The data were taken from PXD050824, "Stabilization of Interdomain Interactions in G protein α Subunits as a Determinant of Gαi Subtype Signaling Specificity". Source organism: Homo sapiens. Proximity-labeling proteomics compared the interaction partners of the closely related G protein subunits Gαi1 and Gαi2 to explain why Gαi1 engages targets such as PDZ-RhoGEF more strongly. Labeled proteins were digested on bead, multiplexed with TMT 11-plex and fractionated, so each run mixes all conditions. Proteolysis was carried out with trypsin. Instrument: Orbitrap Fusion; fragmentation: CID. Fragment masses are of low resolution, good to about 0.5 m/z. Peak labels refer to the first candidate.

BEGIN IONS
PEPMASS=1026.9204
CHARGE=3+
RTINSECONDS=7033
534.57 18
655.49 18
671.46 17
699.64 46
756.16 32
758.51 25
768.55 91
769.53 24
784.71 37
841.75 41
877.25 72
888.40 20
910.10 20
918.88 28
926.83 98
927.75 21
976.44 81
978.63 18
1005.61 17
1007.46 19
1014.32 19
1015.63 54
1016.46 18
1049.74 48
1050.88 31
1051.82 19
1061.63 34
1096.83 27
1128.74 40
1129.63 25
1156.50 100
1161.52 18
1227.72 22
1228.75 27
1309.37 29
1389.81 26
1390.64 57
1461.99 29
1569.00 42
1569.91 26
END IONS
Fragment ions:
y3	534.57
y4	671.46
y5	758.51
y8	1015.63
y9	1128.74
y10	1227.72
y15	1569.00
y17²⁺	910.10
y22²⁺	1156.50
y27²⁺	1389.81
b5	655.49
b6	768.55
b8	978.63
b9	1049.74
b13²⁺	756.16
b14²⁺	784.71
b17²⁺	877.25
b18²⁺	926.83
b19²⁺	976.44
b22²⁺	1096.83
b23²⁺	1161.52
b12²⁺ or y12²⁺	699.64
y16²⁺ or b16²⁺	841.75
b6 iso1	769.53
y8 iso1	1016.46
b9 iso1	1050.88
y9 iso1	1129.63
y15 iso1	1569.91
Suggested sequence: [TMT6plex]-APVSALPLAPNHLGGGAVVLGAESHASK[TMT6plex], high, 99%
PTMs: a TMT 6/10/11-plex tag on the N-terminus and a TMT 6/10/11-plex tag on K28
Elemental formula: C132[13C]8H230N36[15N]2O39
Calculated mass: 3077.7391 Da
Explained intensity: 78%
Cleavages seen: 16 of 27
Protein: Syntaxin-5 (STX5, Q13190)
Position in protein: 214-241
Taxon: Homo sapiens